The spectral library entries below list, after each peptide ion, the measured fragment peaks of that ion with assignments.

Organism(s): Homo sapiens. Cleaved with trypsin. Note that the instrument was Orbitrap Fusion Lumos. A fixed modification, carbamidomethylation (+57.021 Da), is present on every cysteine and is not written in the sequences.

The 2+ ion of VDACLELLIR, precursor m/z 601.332
- 110.071:611
- 120.080:500
- 129.102:684
- 130.064:188
- 130.086:386
- 133.043:206 = imm. C(cam)
- 136.075:1000
- 145.096:191
- 147.112:589
- 155.081:278
- 157.097:251
- 159.091:638
- 169.097:350
- 173.092:500
- 175.119:634 = y1
- 183.077:300
- 185.091:192
- 187.107:332 = a2
- 199.180:365
- 215.102:783 = b2
- 227.175:224
- 229.118:185
- 231.059:237
- 234.122:204
- 240.134:234
- 243.133:211
- 246.125:195
- 260.197:323
- 272.173:222
- 274.118:367
- 288.203:322 = y2
- 298.104:331
- 301.129:222
- 310.176:344
- 341.217:331
- 359.165:273
- 367.123:176
- 401.286:214 = y3
- 413.128:498
- 446.281:294
- 447.230:179
- 474.243:562
- 498.219:265
- 514.372:514 = y4
- 560.314:429
- 584.290:182
- 643.413:900 = y5
- 659.388:999
- 677.342:205
- 714.415:695
- 741.321:257
- 756.496:912 = y6
- 772.466:316
- 850.424:432
- 868.525:499
- 876.392:390
- 887.492:391
- 916.533:621 = y7
- 918.525:193
- 947.456:223
- 975.537:307
- 987.562:737 = y8
- 1002.523:486
- 1102.583:495 = y9
Conf.: very strong